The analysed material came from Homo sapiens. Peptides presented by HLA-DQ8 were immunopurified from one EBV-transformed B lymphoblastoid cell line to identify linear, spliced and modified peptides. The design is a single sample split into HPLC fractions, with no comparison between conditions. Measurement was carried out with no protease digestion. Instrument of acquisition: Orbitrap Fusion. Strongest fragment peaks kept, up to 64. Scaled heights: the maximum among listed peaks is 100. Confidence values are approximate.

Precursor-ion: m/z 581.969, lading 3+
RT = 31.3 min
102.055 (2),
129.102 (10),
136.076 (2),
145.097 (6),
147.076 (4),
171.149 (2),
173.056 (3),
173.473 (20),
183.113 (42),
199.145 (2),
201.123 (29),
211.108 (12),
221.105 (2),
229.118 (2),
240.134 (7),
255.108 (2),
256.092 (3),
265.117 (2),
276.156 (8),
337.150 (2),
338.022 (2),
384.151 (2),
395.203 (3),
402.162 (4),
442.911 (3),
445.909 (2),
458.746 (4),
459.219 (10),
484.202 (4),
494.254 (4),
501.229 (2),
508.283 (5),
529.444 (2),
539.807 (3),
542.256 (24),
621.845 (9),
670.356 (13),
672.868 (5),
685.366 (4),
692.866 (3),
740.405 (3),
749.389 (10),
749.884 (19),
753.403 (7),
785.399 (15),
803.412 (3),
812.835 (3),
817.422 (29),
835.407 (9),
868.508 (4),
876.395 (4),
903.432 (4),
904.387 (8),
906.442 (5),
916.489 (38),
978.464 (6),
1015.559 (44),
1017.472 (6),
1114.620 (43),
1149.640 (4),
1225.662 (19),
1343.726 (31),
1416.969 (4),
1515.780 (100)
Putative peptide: EVGDTQVVVFKHEKE (prob. 99%)
Mods: none; Elemental formula: C77H122N20O26; Calculated mass: 1742.8839 Da; Matched intensity: 67%; Taxon: Homo sapiens; Stretches of unproven order: E1-V2, G3-D4, H12-E13, K14-E15
Peak assignments: 102.06 a_1, 171.15 VV-28 internal, 173.06 GD internal, 199.15 VV internal, 201.12 a_2, 211.11 b_2-18, 229.12 b_2, 276.16 y_2, 395.20 KHE internal, 402.16 GDTQ internal, 458.75 y_7(2+), 484.20 b_5-18, 508.28 y_8(2+), 542.26 y_4, 621.85 y_10(2+), 670.36 y_5, 749.39 y_13-18(2+), 749.88 y_13-17(2+), 817.42 y_6, 916.49 y_7, 1015.56 y_8, 1114.62 y_9, 1225.66 y_10-17, 1343.73 y_11, 1515.78 y_13